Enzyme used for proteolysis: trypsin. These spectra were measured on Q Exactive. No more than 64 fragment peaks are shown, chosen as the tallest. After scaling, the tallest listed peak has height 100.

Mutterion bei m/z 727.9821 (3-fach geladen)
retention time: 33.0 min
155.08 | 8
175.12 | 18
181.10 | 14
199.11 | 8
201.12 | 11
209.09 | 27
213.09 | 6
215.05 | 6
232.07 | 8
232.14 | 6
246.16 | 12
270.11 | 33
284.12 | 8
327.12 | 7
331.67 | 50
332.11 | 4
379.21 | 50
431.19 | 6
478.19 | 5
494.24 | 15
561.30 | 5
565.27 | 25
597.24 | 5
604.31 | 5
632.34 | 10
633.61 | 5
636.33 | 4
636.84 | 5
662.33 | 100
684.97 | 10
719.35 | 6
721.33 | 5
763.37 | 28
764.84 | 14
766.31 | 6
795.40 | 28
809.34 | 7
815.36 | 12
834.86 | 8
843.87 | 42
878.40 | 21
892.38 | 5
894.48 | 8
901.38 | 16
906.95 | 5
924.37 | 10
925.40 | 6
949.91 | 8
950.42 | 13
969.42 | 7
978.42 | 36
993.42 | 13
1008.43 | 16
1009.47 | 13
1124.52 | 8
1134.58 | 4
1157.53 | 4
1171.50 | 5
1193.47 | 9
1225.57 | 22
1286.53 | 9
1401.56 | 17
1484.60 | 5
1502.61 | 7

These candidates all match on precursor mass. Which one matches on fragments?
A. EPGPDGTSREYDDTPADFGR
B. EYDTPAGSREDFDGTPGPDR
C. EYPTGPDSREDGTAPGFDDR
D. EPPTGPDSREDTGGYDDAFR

Candidate A.

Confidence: almost certain, 99%
What each peak is:
internal-PG 155.08
y1 175.12
a2 199.11
b2-H2O 209.09
internal-PD 213.09
y2 232.14
internal-GPD 270.11
b3 284.12
y6^2 331.67
internal-DDT 332.11
y3 379.21
y8-NH3^2 431.19
b5-H2O 478.19
y4 494.24
y5 565.27
y17^3 633.61
y6 662.33
y19^3 684.97
y12^2 721.33
y7 763.37
y13^2 764.84
b15^2 809.34
y14^2 815.36
y15^2 843.87
y8 878.40
y16-H2O^2 892.38
y16^2 901.38
y17^2 949.91
y17^2 13C 950.42
y18-H2O^2 969.42
y18^2 978.42
y9 993.42
b10-H2O 1008.43
b11-H2O 1171.50
b12-H2O 1286.53
b13-H2O 1401.56
b14-H2O 1502.61
Likely interfering peptide: AC[+57.0215]TDDVYATVDAR/2 at m/z 728.82, with b2 232.07, y2 246.16, y5 561.30, y6 632.34, y7 795.40, y10 1124.52, y11 1225.57